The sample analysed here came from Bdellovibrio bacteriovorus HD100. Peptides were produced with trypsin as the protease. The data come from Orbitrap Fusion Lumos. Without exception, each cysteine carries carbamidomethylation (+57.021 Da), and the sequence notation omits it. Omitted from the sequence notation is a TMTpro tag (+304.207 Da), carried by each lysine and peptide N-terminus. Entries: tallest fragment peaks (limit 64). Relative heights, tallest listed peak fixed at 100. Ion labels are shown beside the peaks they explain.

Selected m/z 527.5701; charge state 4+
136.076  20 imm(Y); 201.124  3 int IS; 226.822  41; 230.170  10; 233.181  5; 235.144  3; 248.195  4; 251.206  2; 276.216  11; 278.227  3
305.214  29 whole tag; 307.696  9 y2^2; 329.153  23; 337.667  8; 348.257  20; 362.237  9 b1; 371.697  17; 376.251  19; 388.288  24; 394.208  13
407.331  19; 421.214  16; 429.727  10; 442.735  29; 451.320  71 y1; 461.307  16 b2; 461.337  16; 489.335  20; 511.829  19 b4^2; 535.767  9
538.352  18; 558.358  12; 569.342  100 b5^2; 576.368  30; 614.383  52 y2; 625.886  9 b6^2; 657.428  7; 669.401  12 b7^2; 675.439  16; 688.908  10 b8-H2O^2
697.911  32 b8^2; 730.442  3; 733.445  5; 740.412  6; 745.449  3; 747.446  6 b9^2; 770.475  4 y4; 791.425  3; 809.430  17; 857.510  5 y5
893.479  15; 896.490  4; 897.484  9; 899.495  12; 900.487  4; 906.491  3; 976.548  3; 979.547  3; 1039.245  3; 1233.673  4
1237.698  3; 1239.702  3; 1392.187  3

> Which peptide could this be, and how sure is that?
  GVEKDISGVYK (0.99)